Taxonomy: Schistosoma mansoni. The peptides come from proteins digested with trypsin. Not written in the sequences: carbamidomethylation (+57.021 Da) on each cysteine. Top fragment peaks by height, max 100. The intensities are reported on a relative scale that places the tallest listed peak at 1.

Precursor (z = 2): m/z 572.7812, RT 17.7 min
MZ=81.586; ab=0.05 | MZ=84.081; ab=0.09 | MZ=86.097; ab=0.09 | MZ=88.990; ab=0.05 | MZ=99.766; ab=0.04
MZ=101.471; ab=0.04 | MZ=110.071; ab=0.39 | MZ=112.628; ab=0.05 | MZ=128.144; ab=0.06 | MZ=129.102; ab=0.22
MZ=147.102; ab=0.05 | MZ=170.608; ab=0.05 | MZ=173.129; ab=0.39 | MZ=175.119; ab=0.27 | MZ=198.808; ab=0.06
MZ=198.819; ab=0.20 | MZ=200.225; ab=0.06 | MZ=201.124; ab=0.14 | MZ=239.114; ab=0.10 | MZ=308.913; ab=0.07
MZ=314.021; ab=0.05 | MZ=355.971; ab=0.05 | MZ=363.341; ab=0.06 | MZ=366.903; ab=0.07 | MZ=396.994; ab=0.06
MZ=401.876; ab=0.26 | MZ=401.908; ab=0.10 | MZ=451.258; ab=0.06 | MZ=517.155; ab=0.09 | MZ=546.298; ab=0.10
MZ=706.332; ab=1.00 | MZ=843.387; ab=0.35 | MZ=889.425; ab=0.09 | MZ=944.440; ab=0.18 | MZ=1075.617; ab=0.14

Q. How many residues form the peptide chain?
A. 10 amino acid residues.

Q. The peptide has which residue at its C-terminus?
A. It is arginine (R).

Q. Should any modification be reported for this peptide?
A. Negative.

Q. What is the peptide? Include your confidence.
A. SLTHCNSAVR (prob. 0.99)

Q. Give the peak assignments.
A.
- 175.119: y1 +R
- 546.298: y5
- 706.332: y6 +C
- 843.387: y7 +H
- 944.440: y8 +T
- 201.124: b2 +SL
- 173.129: a2
- 239.114: internal-TH
- 86.097: imm L/I
- 110.071: imm H

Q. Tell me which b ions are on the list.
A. b2.

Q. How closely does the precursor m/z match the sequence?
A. Computed m/z 572.7800, giving +2.1 ppm error.